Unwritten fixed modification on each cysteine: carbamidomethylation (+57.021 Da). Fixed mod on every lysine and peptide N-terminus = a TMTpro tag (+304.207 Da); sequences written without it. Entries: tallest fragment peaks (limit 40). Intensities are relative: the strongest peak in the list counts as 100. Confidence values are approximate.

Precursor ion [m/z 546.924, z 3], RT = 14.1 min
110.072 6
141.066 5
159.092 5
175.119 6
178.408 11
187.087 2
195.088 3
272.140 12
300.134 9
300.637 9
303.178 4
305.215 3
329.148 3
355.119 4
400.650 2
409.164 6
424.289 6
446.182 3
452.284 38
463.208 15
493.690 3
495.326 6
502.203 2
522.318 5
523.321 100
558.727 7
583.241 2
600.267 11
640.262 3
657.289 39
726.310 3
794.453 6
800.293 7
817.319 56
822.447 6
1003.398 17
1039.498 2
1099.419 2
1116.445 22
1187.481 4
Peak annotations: {"imm H": 110.072, "imm W": 159.092, "y1+": 175.119, "internal GH": 195.088, "y4++": 300.637, "y2+": 303.178, "tag ion": 305.215, "y5++": 329.148, "internal CGH": 355.119, "y6-NH3++": 400.650, "y6++": 409.164, "y3-NH3+": 446.182, "y3+": 463.208, "y7-NH3++": 493.690, "y7++": 502.203, "y4-NH3+": 583.241, "y4+": 600.267, "y5-NH3+": 640.262, "y5+": 657.289, "a4+": 794.453, "y6-NH3+": 800.293, "y6+": 817.319, "b4+": 822.447, "y7+": 1003.398, "b6+": 1039.498}
Best hit: YAPWCGHCQR 0.99
Theoretical neutral mass: 1637.7516 Da; Bonds covered: 7 of 9; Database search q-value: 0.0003; Organism: Homo sapiens; Precursor neutral mass: 1637.750 Da; Termini: one end was not made by the enzyme

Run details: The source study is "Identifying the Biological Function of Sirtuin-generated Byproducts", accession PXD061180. The sample analysed here came from Homo sapiens. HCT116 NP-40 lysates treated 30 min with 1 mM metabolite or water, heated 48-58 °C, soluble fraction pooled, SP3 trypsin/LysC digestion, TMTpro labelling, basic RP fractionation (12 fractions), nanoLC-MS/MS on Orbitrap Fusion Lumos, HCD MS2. Experimental condition: strain: HCT116; material: cell lysate; extract: soluble fraction after 48-58 °C heat gradient; multiplexed treatments: water control, O-acetyl-ADP-ribose, ADP-ribose, nicotinamide, NAD, AMP (1 mM each). Digestion was done with trypsin. The instrument was Orbitrap Fusion Lumos, and the fragmentation method was HCD.